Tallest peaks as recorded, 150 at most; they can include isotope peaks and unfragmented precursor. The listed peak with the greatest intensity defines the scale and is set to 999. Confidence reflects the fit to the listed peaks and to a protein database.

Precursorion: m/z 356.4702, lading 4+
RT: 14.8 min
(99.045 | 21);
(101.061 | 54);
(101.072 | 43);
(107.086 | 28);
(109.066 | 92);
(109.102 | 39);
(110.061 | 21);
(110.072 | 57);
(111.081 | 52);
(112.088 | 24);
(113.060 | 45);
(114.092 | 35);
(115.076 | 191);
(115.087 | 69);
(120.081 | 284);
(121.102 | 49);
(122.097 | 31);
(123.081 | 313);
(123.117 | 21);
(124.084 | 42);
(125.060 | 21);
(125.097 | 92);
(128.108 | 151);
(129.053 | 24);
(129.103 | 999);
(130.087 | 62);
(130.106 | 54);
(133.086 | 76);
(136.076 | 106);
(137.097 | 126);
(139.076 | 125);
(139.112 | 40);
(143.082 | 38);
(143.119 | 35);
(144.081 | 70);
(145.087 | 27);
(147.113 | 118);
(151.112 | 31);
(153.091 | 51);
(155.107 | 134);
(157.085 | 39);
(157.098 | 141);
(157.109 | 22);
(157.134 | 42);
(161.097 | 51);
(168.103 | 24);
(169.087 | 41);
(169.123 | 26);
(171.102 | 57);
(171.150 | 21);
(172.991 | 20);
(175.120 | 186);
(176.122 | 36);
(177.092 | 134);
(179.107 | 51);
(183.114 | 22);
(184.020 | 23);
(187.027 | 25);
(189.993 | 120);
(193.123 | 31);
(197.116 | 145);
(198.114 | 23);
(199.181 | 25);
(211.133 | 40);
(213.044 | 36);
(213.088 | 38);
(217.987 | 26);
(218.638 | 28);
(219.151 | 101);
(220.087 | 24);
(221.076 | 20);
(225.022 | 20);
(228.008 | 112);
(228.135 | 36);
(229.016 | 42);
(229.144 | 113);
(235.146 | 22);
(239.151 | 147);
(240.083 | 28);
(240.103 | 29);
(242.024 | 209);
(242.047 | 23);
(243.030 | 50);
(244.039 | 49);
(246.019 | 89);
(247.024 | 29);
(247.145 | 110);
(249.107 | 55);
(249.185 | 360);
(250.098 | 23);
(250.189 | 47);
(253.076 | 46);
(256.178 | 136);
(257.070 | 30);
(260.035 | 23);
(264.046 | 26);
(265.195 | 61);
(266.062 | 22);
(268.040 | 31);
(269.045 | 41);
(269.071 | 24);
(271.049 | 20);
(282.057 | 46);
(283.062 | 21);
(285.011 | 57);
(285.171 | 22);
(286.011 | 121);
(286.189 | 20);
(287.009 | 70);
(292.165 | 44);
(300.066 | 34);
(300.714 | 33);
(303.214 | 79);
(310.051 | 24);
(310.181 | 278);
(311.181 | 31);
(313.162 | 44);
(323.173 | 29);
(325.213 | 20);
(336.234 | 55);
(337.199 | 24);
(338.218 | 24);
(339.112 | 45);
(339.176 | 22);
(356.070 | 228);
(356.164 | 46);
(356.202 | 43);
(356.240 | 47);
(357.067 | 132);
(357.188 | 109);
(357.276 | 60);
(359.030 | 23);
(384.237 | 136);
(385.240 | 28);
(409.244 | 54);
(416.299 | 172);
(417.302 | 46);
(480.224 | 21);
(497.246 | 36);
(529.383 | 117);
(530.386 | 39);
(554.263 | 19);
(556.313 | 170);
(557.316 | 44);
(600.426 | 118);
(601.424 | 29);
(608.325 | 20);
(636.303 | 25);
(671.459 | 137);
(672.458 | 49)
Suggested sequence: VRQPDGVAAIIKR [very high, 99%]
PTMs: none
Monoisotopic mass: 1421.8467 Da
Error: +3.5 ppm
Bonds covered: 8 of 12
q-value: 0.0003
Source protein: 3-dehydroquinate synthase (aroB, A0A0K2G9M9)
Taxon: Nitrospira moscoviensis
Peaks accounted for: 101.072 imm. Q, 112.088 imm. R-NH3, 120.081 b2-NH3++, 157.109 y1-H2O, 175.120 y1, 176.122 y1 M+1, 239.151 b2-NH3, 256.178 b2, 265.195 y4++, 286.189 y2-NH3, 300.714 y5++, 303.214 y2, 336.234 y6++, 384.237 b3, 385.240 b3 M+1, 416.299 y3, 417.302 y3 M+1, 529.383 y4, 530.386 y4 M+1, 600.426 y5, 601.424 y5 M+1, 671.459 y6, 672.458 y6 M+1

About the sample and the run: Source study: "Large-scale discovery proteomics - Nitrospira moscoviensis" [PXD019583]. The sample is from Nitrospira moscoviensis. The sample: strain: M-1; genome: NZ_CP011801.1; material: cells; medium: NOB mineral salts medium with nitrite; setting: membrane bioreactor, steady state; extract: membrane protein fraction (DDM solubilised). Peptides were generated by digestion with trypsin. The peptides were measured on Q Exactive.